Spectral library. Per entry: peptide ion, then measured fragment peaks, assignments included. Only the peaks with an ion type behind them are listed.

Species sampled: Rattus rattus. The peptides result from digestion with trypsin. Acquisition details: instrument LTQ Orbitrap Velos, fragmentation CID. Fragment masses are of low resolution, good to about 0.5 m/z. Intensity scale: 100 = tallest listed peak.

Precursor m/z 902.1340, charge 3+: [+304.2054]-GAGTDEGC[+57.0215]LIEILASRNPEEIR
288.26 31 y2
362.30 21 b1
405.36 9 a2
417.35 13 y3
433.31 17 b2
643.38 17 y5
649.63 23 y11++
706.44 43 b5
707.43 17 b5 iso1
757.44 18 y6
827.30 11 y14++
835.51 15 b6
935.81 38 y16++
974.81 14 b16++
983.36 19 y8-NH3
984.56 11 y8-NH3 iso1
991.30 19 y17-H2O++
1000.28 100 y17++
1031.83 14 b17++
1052.49 21 b8
1054.58 26 y9-NH3
1055.57 12 y9-NH3 iso1
1057.91 13 y18++
1136.76 63 y20++
1144.89 29 b19++
1165.54 24 b9
1166.54 10 b9 iso1
1167.63 26 y10-NH3
1172.44 35 y21++
1209.34 65 b20++
1265.99 12 b21++
1278.75 14 b10
1280.81 29 y11-NH3
1281.79 27 y11-NH3 iso1
1407.59 14 b11
1408.61 12 b11 iso1
Reliability: 99%

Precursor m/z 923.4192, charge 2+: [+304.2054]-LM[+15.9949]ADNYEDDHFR
390.37 6 a1
418.38 46 b1
419.38 8 b1 iso1
459.30 100 y3
460.32 21 y3 iso1
565.33 7 b2
574.30 56 y4
575.31 14 y4 iso1
689.39 19 y5
690.43 6 y5 iso1
751.45 42 b4
752.47 11 b4 iso1
981.38 11 y7
982.55 7 y7 iso1
1078.49 12 y8-NH3
1079.51 6 y8-NH3 iso1
1095.56 70 y8
1096.53 37 y8 iso1
1157.64 10 b7
1210.54 17 y9
1211.54 9 y9 iso1
1272.58 28 b8
1273.55 16 b8 iso1
1281.53 24 y10
1282.56 13 y10 iso1
1387.59 44 b9
1388.58 28 b9 iso1
1428.56 25 y11
1429.59 13 y11 iso1
Reliability: 99%

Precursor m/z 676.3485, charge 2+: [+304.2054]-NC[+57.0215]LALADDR
273.25 8 y2-NH3
290.27 85 y2
405.34 4 y3
419.36 18 b1
476.28 8 y4
551.38 8 a2
561.45 5 b2-H2O
579.37 14 b2
589.35 10 y5
692.49 12 b3
693.47 4 b3 iso1
746.51 5 b4-NH3
763.57 25 b4
764.57 10 b4 iso1
773.59 15 y7
774.61 5 y7 iso1
876.63 23 b5
877.67 8 b5 iso1
933.57 19 y8
934.57 8 y8 iso1
947.65 12 b6
948.65 5 b6 iso1
1045.65 9 b7-NH3
1046.70 5 b7-NH3 iso1
1062.64 100 b7
1063.63 43 b7 iso1
1177.66 21 b8
1178.66 12 b8 iso1
Reliability: 99%

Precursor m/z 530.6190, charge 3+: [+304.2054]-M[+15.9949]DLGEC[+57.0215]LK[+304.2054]
282.77 5 y2++
362.91 17 y3++
369.30 3 b4++
427.38 3 y4++
433.77 13 b5++
451.36 100 y1
455.93 4 y5++
503.36 2 y6-H2O++
504.77 5 b6-H2O++
512.34 6 y6++
564.40 29 y2
565.40 4 y2 iso1
567.30 9 b2
568.25 2 b2 iso1
570.48 12 b7++
680.41 25 b3
681.47 6 b3 iso1
724.48 12 y3
725.45 3 y3 iso1
737.47 9 b4
738.56 2 b4 iso1
866.51 14 b5
867.48 4 b5 iso1
910.65 3 y5
1026.53 13 b6
1027.47 5 b6 iso1
Reliability: 99%

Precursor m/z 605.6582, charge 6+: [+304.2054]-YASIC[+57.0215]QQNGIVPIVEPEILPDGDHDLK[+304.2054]
451.34 32 y1
452.33 8 y1 iso1
468.30 13 b1
539.31 11 b2
564.37 11 y2
608.34 10 b3-H2O
626.42 10 b3
657.41 19 y9++
663.99 30 b9++
679.38 7 y3
697.91 100 y16+++
714.04 11 y10++
720.61 36 b10++
731.04 17 y17+++
739.55 10 b4
778.44 16 y11++
827.24 36 y12++
891.60 12 y13++
1046.32 8 y16++
Reliability: 99%

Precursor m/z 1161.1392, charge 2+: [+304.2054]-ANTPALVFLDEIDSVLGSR
376.35 20 b1
490.19 38 b2
491.37 9 b2 iso1
573.26 13 b3-H2O
591.24 26 b3
618.21 79 y6
619.23 28 y6 iso1
670.08 6 b4-H2O
733.29 13 y7
759.29 18 b5
846.25 15 y8
847.30 6 y8 iso1
872.25 30 b6
873.25 16 b6 iso1
954.27 8 b7-NH3
971.24 41 b7
972.36 21 b7 iso1
975.08 51 y9
976.22 28 y9 iso1
1203.74 26 y11 or a9
1332.85 7 y12-H2O
1346.85 46 b10
1347.91 18 b10 iso1
1350.74 56 y12
1351.75 55 y12 iso1
1449.74 33 y13
1450.89 33 y13 iso1
1562.91 15 y14
1563.93 13 y14 iso1
1588.93 8 b12
1685.84 8 b13-H2O
1703.75 61 b13
1731.01 100 y16
1731.94 79 y16 iso1
1872.06 8 b15-H2O
1890.12 6 b15
1946.00 45 y18
1947.01 24 y18 iso1
Reliability: 99%